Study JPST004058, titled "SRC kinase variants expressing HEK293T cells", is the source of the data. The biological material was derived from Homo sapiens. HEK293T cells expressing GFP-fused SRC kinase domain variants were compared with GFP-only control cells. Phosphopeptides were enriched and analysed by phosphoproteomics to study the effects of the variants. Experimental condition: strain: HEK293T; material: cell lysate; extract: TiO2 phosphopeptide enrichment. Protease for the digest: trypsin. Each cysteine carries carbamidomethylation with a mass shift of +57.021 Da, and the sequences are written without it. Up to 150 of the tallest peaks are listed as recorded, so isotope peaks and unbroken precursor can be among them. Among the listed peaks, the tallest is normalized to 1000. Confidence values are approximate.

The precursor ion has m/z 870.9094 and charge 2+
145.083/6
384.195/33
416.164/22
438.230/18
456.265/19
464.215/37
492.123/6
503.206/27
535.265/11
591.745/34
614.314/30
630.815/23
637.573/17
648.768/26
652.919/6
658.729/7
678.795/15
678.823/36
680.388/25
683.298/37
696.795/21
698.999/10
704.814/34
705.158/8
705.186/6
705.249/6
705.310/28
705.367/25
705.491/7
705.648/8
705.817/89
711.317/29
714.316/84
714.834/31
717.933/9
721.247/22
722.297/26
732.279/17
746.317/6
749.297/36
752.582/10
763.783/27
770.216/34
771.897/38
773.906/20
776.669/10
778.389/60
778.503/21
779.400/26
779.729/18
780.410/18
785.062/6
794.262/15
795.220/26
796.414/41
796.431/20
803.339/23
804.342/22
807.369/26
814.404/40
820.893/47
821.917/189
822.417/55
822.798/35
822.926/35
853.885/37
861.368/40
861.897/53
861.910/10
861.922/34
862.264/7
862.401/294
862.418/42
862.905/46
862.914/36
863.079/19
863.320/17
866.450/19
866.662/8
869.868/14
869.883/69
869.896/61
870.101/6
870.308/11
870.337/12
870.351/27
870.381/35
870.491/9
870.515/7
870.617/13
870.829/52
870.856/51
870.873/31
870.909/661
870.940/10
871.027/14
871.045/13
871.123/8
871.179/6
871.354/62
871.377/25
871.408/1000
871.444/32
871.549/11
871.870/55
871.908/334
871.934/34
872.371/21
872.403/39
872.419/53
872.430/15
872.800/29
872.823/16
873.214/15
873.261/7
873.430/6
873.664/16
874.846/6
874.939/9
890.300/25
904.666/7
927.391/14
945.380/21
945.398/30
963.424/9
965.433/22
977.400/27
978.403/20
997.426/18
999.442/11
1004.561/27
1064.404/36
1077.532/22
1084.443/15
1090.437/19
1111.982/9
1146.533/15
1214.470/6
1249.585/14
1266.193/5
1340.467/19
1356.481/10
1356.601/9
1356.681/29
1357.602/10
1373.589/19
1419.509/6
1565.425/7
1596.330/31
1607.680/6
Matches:
#1 EALAPNSLS(+79.97)PSPQGHR 90%
Mods: phosphorylation on S9 | Molecular formula: C70H114N23O27P | Calculated mass: 1739.7992 Da | Mass error: +2.9 ppm | Explained intensity: 18% | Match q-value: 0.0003 | Protein: Phosphatidylinositol 4,5-bisphosphate 5-phosphatase A (INPP5J, Q15735) | Measured neutral mass: 1739.804 Da
Peak identities: 778.389: y7 | 945.398: y8 +S(+79.97) | 1356.601: y12 | 678.795: y12(2+) | 714.316: y13(2+) +A | 796.414: b8 | 963.424: b9 +S(+79.97) | 927.391: y8-18 | 705.817: y13-17(2+) | 821.917: parent-98(2+) | 861.897: parent-18(2+) | 862.401: parent-17(2+) | 822.417: parent-98(2+) 13C | 822.926: parent-98(2+) 13C2 | 862.905: parent-17(2+) 13C | 1357.602: y12 13C